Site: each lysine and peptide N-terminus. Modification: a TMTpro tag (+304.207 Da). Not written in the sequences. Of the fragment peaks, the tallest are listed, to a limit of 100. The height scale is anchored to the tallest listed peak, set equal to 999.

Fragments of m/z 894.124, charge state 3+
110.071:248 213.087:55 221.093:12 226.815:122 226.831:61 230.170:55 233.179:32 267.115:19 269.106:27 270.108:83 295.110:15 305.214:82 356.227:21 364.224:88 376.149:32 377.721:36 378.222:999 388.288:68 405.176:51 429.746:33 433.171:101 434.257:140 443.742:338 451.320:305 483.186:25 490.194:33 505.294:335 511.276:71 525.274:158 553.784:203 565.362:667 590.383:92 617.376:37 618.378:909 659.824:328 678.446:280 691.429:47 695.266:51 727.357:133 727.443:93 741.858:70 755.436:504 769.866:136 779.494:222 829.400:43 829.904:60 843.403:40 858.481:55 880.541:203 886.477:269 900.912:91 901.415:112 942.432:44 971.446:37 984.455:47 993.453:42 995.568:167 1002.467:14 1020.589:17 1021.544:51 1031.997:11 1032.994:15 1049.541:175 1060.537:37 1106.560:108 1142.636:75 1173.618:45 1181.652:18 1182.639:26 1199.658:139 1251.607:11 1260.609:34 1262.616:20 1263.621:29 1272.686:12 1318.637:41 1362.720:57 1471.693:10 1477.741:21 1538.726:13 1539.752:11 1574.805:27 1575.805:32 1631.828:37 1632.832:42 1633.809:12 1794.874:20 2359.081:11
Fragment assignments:
y1	451.32
y2	565.36
y3	678.45
y4	779.49
y5	880.54
y6	995.57
y7	1142.64
y8	1199.66
y9	1362.72
y10	1477.74
y11	1574.81
y12	1631.83
y13	1794.87
y15++	1032.00
b1	434.26
b2	505.29
b3	618.38
b4	755.44
b4++	378.22
b5	886.48
b5++	443.74
b6	1049.54
b6++	525.27
b7	1106.56
b7++	553.78
b9	1318.64
b9++	659.82
b11	1538.73
b11++	769.87
b12++	843.40
b13++	900.91
y8-H2O	1181.65
y8-NH3	1182.64
b14-H2O++	942.43
a3	590.38
a4	727.44
a5	858.48
a6	1021.54
PD internal	213.09
YG internal	221.09
MY-CO internal	267.12
HM internal	269.11
GPD internal	270.11
MY internal	295.11
PDY internal	376.15
YGPD internal	433.17
DYGF internal	483.19
PDYGFD internal	695.27
immonium H	110.07
intact tag	305.21
b13++ isotope	901.42
y11 isotope	1575.81
y12 isotope	1632.83
First choice: EAIHMYGPDYGFDTTINK, probability 0.99
Elemental formula: C109[13C]14H184N24[15N]4O36S | Calculated mass: 2679.3500 Da | Explained intensity: 85% | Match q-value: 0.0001 | Observed mass: 2679.350 Da | Order taken from the database: none

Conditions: The proteins had been digested by trypsin. Instrument for these spectra: Orbitrap Fusion Lumos.